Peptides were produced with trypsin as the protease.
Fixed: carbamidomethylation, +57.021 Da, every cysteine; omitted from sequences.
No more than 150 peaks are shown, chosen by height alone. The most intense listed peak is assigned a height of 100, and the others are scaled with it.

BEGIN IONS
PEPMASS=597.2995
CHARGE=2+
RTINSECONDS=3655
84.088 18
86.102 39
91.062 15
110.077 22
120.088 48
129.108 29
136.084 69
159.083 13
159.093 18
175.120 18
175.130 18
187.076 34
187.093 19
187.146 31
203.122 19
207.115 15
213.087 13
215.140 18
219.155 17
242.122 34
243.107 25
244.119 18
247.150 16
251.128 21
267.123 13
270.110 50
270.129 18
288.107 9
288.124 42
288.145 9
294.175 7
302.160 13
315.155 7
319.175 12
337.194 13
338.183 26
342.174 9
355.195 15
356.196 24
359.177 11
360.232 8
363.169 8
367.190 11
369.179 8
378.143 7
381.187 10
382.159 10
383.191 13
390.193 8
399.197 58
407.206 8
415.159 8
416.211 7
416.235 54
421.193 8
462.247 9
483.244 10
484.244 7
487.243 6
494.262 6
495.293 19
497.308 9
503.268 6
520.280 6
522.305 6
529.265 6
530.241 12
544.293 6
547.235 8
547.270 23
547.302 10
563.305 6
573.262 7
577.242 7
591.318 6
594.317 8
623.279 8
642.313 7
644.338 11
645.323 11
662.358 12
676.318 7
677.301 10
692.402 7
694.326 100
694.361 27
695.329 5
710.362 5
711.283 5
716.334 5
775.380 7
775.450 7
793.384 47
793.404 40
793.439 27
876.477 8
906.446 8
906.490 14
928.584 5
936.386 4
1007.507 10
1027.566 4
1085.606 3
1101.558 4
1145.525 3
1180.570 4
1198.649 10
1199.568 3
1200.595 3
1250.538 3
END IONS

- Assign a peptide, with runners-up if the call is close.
  GETLVFMPGSR, probability 99%

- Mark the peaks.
  a(2) = 159.083, y(1) = 175.120, b(2) = 187.076, b(3)-H2O = 270.110, b(3) = 288.124, y(3)-NH3 = 302.160, y(3) = 319.175, internal LVF = 360.232, b(4)-H2O = 383.191, y(4)-NH3 = 399.197, y(4) = 416.235, y(5)-H2O = 529.265, y(5)-NH3 = 530.241, y(5) = 547.270, y(6)-H2O = 676.318, y(6)-NH3 = 677.301, y(6) = 694.326, y(6) isotope = 695.329, y(7)-H2O = 775.380, y(7) = 793.404, y(8) = 906.490, y(9) = 1007.507

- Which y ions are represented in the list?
  y1, y3, y4, y5, y6, y7, y8 and y9.